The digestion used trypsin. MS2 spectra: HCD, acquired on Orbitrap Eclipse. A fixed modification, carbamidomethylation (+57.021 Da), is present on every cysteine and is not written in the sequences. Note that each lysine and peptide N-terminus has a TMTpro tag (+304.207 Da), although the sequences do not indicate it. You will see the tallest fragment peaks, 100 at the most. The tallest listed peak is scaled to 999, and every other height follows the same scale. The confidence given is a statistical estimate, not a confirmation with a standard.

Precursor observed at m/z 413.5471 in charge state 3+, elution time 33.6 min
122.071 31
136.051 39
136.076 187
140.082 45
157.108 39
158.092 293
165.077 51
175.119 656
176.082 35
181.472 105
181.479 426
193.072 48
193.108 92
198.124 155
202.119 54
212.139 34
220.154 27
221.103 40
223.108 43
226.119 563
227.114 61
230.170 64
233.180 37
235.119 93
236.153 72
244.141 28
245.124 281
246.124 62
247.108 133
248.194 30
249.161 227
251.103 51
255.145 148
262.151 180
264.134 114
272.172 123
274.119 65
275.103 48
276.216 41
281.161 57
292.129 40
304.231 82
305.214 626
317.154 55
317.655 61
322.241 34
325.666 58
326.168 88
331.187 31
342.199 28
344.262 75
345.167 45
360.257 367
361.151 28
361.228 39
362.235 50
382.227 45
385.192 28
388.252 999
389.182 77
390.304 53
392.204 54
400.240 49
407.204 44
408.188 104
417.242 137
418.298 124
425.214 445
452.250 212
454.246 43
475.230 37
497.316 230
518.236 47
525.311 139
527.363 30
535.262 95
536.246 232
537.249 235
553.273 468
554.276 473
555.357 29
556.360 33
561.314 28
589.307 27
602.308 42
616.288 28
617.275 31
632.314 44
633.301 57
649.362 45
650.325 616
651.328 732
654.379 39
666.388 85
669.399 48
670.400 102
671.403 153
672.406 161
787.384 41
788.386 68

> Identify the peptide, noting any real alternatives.
M[Oxidation]HPQYSR
Estimated confidence: 0.99
Could also be: n/a

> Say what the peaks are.
  136.076 imm(Y)
  157.108 y1-18
  158.092 y1-17
  175.119 y1
  244.141 y2-18
  245.124 y2-17
  262.151 y2
  305.214 whole tag
  317.154 y5-17^2
  325.666 y5^2
  385.192 y6-18^2
  389.182 int PQY
  407.204 y3-18
  408.188 y3-17
  425.214 y3
  452.250 b1
  525.311 b2-64
  535.262 y4-18
  536.246 y4-17
  553.273 y4
  561.314 a2
  589.307 b2
  632.314 y5-18
  633.301 y5-17
  650.325 y5
  787.384 y6

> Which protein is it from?
Hexokinase-1 (Hk1, P17710, Mus musculus), residues 475 to 481.

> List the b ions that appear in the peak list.
b1 and b2.

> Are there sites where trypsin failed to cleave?
There are none.

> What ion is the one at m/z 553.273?
The ion at m/z 553.273 is y4, corresponding to the last 4 residues (QYSR), charge 1+.